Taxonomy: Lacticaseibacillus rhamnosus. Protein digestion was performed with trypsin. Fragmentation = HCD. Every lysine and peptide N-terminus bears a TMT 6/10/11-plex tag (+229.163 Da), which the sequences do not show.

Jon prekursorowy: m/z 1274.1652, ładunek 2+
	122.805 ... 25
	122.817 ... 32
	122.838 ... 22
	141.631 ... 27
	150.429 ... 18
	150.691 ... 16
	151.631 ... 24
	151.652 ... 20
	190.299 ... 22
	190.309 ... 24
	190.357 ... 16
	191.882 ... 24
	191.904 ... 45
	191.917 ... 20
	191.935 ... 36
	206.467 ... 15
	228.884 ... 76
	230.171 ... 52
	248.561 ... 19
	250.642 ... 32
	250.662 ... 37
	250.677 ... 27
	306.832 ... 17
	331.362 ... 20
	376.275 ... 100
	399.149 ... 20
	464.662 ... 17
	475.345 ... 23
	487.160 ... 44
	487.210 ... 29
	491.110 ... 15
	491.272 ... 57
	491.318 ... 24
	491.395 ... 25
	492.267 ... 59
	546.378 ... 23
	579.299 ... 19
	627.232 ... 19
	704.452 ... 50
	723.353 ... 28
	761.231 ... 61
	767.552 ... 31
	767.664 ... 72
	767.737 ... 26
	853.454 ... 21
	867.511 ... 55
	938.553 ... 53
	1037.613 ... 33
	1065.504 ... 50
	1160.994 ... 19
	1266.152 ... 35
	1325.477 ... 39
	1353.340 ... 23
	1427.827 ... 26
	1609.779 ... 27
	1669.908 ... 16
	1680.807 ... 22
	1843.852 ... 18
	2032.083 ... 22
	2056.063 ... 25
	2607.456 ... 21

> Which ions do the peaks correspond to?
y(1) = 376.275, b(2) = 492.267, y(6) = 867.511, y(7) = 938.553, whole tag = 230.171, y(5) = 704.452, b(9) = 1065.504, y(8) = 1037.613, b(5) = 723.353, b(14) = 1609.779, y(19) = 2056.063, y(2) = 475.345, y(3) = 546.378, b(15) = 1680.807, b(3) = 579.299, b(16) = 1843.852

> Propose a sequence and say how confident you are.
FDSGSIGGDMQSVVAYGTAVK - 99%

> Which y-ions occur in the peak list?
y1, y2, y3, y5, y6, y7, y8 and y19.

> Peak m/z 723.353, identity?
m/z 723.353 is identified as b(5), representing the first 5 residues (FDSGS), charge 1+.

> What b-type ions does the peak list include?
b2, b3, b5, b9, b14, b15 and b16.

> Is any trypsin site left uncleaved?
There are none.